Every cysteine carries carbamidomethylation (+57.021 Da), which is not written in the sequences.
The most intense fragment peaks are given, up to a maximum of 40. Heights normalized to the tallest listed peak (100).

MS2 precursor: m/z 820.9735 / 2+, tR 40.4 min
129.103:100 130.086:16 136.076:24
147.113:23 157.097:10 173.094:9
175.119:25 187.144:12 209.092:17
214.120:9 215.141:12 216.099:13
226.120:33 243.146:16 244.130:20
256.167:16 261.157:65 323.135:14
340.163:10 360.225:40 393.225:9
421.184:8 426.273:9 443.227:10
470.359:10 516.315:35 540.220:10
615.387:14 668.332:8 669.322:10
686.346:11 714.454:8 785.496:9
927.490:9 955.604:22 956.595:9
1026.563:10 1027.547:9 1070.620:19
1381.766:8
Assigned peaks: 147.113 (y1); 261.157 (y2); 360.225 (y3); 516.315 (y5); 615.387 (y6); 714.454 (y7); 785.496 (y8); 955.604 (y10); 1070.620 (y11); 215.141 (b2); 443.227 (b4); 686.346 (b6); 927.490 (b9); 1026.563 (b10); 129.103 (y1-H2O); 130.086 (y1-NH3); 243.146 (y2-H2O); 244.130 (y2-NH3); 668.332 (b6-H2O); 669.322 (b6-NH3); 187.144 (a2); 157.097 (internal VG); 214.120 (internal VN); 216.099 (internal TN); 256.167 (internal VVG)
Peptide call: LTNNKDGIAVVGVVNK - 0.99
Molecular formula: C71H125N21O23
Calculated monoisotopic mass: 1639.9257 Da
Backbone bonds with an ion: 11 of 15
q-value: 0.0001
Precursor neutral mass: 1639.932 Da
Residues whose order the peaks leave open: L1-T2, G7-I8, G12-V13

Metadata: Species in the dataset: Candidatus Kuenenia stuttgartensis and Candidatus Brocadia sapporoensis. Conditions of this sample: material: enrichment culture biomass. Proteins were digested with trypsin. Spectra were recorded on Q Exactive using HCD fragmentation.